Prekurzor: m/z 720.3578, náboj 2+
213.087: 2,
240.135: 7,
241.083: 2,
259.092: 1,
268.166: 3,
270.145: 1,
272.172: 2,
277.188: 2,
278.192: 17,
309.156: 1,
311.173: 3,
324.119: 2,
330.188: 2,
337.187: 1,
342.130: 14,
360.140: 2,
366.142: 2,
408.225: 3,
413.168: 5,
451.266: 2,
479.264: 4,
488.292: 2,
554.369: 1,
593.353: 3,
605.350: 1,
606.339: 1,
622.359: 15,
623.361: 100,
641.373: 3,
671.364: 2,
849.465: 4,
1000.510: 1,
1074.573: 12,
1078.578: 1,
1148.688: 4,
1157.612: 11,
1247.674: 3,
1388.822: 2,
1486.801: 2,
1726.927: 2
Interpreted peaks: [(849.465, "y7+"), (1074.573, "y9+ +PQ"), (366.142, "b3+ +AIT(ph)"), (1157.612, "y10-H3PO4+"), (268.166, "b3-H3PO4+"), (671.364, "prec-H3PO4++")]
ID: AIT(ph)PQAQEELQK(+4) (prob. 0.65)

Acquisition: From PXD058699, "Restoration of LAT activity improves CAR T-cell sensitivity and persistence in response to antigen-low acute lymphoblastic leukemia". The sample was taken from Homo sapiens. Proteolytic enzyme: trypsin. Mass spectrometer used: Q Exactive HF-X. The peak lists were processed by MaxQuant, which moves fragments of known charge to their 1+ m/z.